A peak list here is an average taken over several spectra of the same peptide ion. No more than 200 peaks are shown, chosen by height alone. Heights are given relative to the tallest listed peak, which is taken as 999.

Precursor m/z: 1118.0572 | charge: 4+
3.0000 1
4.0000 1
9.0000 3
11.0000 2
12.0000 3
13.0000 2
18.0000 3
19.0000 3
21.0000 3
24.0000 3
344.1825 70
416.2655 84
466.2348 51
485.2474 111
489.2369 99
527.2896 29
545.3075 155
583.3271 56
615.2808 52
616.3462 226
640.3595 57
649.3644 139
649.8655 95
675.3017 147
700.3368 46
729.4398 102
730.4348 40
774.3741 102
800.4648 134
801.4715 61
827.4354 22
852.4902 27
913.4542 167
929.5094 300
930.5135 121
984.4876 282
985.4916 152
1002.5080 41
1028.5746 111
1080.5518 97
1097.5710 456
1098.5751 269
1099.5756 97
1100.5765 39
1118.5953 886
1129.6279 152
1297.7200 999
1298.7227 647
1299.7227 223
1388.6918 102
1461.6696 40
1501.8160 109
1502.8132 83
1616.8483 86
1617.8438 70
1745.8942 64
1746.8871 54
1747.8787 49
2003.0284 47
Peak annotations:
y3 416.2655
y4 545.3075
y5 616.3462
y6 729.4398
y7 800.4648
y8 929.5094
y9 1028.5746
y10 1129.6279
y12 1297.7200
y12++ 649.3644
y14 1501.8160
y15 1616.8483
y16 1745.8942
y25++ 1388.6918
b7 700.3368
b9 913.4542
b10 984.4876
b11 1097.5710
y4-H2O 527.2896
y12-H2O++ 640.3595
b11-NH3 1080.5518
int. PLYD 489.2369
int. PASMEV 615.2808
int. PLYDAD 675.3017
y12++ iso1 649.8655
y6 iso1 730.4348
y7 iso1 801.4715
y8 iso1 930.5135
b10 iso1 985.4916
b11 iso1 1098.5751
b11 iso2 1099.5756
b11 iso3 1100.5765
y12 iso1 1298.7227
y12 iso2 1299.7227
y14 iso1 1502.8132
y15 iso1 1617.8438
y16 iso1 1746.8871
y16 iso2 1747.8787
Hits:
- IAPASMEVNALPSIADIPLYDADVQ[Deamidated]QEDGFPATVEALAEQIR 0.45
- IAPASMEVNALPSIADIPLYDADVQQ[Deamidated]EDGFPATVEALAEQIR 0.40

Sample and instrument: Organism of origin: Escherichia coli. The peptide ions were fragmented by HCD.